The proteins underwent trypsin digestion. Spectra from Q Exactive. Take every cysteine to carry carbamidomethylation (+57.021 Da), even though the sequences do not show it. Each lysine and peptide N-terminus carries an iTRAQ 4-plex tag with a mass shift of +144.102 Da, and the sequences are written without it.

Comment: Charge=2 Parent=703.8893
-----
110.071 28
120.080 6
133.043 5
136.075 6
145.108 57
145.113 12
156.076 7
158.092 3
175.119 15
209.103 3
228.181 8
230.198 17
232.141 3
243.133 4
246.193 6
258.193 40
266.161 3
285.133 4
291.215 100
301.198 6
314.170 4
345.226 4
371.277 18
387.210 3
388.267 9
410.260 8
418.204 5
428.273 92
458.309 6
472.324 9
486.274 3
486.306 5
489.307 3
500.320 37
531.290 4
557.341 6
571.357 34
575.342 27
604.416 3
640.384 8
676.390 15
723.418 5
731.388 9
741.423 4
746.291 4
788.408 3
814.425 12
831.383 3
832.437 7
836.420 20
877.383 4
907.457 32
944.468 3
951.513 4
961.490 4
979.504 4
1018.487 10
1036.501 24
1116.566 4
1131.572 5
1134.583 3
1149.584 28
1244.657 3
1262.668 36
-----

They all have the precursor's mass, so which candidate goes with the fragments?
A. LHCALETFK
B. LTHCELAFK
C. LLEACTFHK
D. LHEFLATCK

Answer: C (LLEACTFHK). Matched b and y fragment ions: 4 for A, 4 for B, 16 for C and 4 for D.

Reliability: 0.99
Labelled peaks: 291.215 = y1, 428.273 = y2, 575.342 = y3, 676.390 = y4, 836.420 = y5, 907.457 = y6, 1036.501 = y7, 1149.584 = y8, 258.193 = b1, 371.277 = b2, 500.320 = b3, 571.357 = b4, 731.388 = b5, 832.437 = b6, 979.504 = b7, 1116.566 = b8, 410.260 = y2-H2O, 1018.487 = y7-H2O, 1131.572 = y8-H2O, 814.425 = b6-H2O, 961.490 = b7-H2O, 230.198 = a1, 472.324 = a3, 951.513 = a7, 243.133 = LE internal, 285.133 = FH internal, 314.170 = LEA internal, 110.071 = imm. H, 120.080 = imm. F, 133.043 = imm. C(cam), 145.108 = intact tag